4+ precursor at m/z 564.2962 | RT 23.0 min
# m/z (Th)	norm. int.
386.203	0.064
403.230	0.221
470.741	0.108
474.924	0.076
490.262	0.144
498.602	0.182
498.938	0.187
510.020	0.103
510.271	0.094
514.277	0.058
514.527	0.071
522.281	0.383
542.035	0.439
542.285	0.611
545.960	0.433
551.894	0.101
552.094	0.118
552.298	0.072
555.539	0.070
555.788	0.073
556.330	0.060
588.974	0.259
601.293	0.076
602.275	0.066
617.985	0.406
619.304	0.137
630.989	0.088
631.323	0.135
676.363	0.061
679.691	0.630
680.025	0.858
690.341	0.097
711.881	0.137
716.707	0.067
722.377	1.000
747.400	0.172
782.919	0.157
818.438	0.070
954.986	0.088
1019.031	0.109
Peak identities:
| m/z | ion |
|---|---|
| 403.230 | y4 |
| 490.262 | y5 +S |
| 619.304 | y6 +E |
| 690.341 | y7 +A |
| 676.363 | b14 2+ |
| 711.881 | b15 2+ +A |
| 474.924 | b15 3+ |
| 747.400 | b16 2+ +A |
| 498.602 | b16 3+ |
| 782.919 | b17 2+ +A |
| 522.281 | b17 3+ |
| 818.438 | b18 2+ +A |
| 545.960 | b18 3+ |
| 588.974 | b19 3+ +E |
| 617.985 | b20 3+ +S |
| 954.986 | b21 2+ +G |
| 1019.031 | b22 2+ +K |
| 679.691 | b22 3+ |
| 722.377 | b23 3+ +Q |
| 386.203 | y4-NH3 |
| 601.293 | y6-H2O |
| 602.275 | y6-NH3 |
| 498.938 | b16 3+ M+1 |
| 680.025 | b22 3+ M+1 |
Peptide call: AALRQRQDAAAAGAAAAAESGKQA (prob. 90%)
PTMs: none | Elemental formula: C91H156N34O33 | Monoisotopic mass: 2253.1574 Da | Precursor error: -0.8 ppm | Cleavages seen: 10 of 23 | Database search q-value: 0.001 | Source protein: tRNA (guanine-N(7)-)-methyltransferase non-catalytic subunit (CHLRE_08g374800v5, A0A2K3DHL4) | Organism: Chlamydomonas reinhardtii | Order not shown by the fragments: A1-A14

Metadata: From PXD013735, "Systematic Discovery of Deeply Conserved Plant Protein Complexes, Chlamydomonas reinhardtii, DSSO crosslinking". This sample is of Chlamydomonas reinhardtii origin. Enzymatic digestion was performed using chymotrypsin. Acquisition: CID on Orbitrap Fusion Lumos.